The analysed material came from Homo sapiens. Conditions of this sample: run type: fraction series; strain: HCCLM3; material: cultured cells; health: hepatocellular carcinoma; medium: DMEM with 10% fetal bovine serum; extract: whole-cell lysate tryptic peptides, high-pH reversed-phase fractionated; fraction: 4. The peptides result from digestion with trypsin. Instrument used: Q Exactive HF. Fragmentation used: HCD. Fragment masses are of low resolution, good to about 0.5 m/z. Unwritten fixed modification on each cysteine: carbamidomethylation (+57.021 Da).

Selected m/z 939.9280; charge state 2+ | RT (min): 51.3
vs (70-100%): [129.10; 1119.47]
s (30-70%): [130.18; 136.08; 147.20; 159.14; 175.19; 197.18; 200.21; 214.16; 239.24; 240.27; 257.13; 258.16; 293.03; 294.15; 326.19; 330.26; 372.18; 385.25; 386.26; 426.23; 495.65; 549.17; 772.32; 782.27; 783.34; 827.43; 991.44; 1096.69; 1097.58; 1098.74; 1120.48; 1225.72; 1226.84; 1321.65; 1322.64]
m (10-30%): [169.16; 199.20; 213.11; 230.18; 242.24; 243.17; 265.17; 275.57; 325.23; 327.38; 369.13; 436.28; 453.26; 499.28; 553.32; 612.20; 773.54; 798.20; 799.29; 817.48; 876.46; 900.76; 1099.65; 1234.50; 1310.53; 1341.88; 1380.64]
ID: KQDWSDHAIWWEQK plus a sodium ion in place of a proton (+21.982 Da), site not determined, probability 0.90
Precursor neutral mass: 1877.841 Da
Fragment matches: 129.10 -> y_1-18; 147.20 -> y_1; 159.14 -> imm W; 239.24 -> b_2-18; 257.13 -> b_2; 372.18 -> b_3; 426.23 -> y_3; 612.20 -> y_4; 798.20 -> y_5; 1119.47 -> y_8; 1120.48 -> y_8 isotope; 1234.50 -> y_9; 1321.65 -> y_10; 1322.64 -> y_10 isotope